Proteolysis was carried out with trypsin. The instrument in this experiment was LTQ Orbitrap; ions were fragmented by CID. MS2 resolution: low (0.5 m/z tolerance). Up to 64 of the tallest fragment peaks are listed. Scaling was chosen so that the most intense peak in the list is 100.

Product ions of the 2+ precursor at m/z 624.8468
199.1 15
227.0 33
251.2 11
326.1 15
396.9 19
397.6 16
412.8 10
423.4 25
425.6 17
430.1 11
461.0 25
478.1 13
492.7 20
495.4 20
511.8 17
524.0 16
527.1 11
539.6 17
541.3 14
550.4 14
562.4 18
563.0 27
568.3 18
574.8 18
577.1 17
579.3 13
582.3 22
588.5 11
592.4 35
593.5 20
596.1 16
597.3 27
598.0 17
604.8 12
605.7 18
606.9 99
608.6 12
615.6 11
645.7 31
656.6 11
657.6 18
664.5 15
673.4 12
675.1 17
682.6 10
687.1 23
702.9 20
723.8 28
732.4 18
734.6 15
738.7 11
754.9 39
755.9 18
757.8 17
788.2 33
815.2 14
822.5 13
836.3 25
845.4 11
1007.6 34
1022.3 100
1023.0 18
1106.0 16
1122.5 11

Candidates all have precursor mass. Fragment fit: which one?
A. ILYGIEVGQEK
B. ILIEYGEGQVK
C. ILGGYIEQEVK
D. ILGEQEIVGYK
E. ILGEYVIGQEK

Candidate E. Matched b and y ions per candidate: 8 for A, 4 for B, 4 for C, 8 for D and 12 for E.

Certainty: 99%
Interpreted peaks: 461.0 = y4; 673.4 = y6; 836.3 = y7; 1022.3 = y9; 511.8 = y9^2; 568.3 = y10^2; 227.0 = b2; 675.1 = b6; 788.2 = b7; 845.4 = b8; 199.1 = a2; 615.6 = precursor-H2O^2